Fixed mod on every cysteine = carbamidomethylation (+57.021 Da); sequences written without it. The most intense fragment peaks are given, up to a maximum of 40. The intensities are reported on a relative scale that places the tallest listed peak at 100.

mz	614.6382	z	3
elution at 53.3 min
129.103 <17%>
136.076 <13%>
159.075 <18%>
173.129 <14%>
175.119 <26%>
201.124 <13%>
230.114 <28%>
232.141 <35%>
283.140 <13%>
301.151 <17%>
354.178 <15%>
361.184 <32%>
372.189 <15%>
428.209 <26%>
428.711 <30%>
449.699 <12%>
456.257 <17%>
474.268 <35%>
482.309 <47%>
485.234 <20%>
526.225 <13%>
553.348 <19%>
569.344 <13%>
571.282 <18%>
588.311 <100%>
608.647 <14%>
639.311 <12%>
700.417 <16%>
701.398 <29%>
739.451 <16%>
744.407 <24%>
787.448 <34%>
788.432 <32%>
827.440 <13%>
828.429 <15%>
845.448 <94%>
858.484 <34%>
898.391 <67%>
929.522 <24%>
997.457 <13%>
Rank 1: VSDHSLSDGVGSLNLEGR
Probability correct: 99%
Modified residues: none | Formula: C75H124N24O30 | Theoretical neutral mass: 1840.8915 Da | Mass error: +0.7 ppm | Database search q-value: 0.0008 | Protein match: Adhesin domain-containing protein (Esi_0024_0144, D8LJ91) | Protein positions: 60-77 | Organism: Ectocarpus siliculosus | Observed mass: 1840.893 Da | Peptide ends: one end was not made by the enzyme
Explained peaks:
m/z 175.12: y1 +R
m/z 232.14: y2 +G
m/z 361.18: y3 +E
m/z 474.27: y4 +L
m/z 588.31: y5 +N
m/z 701.40: y6 +L
m/z 788.43: y7 +S
m/z 845.45: y8 +G
m/z 526.23: b5
m/z 639.31: b6 +L
m/z 898.39: b9 +SDG
m/z 449.70: b9++
m/z 997.46: b10 +V
m/z 456.26: y4-H2O
m/z 571.28: y5-NH3
m/z 827.44: y8-H2O
m/z 828.43: y8-NH3
m/z 173.13: int SL-CO
m/z 201.12: int SL
m/z 301.15: int GVGS
m/z 372.19: int GSLN

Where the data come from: The origin of the sample is Ectocarpus siliculosus. Experimental condition: strain: Ec32; material: histones from isolated nuclei; extract: acid-extracted histones, SDS-PAGE gel band, protease digest. Digested with trypsin. These are HCD spectra acquired on Q Exactive HF-X.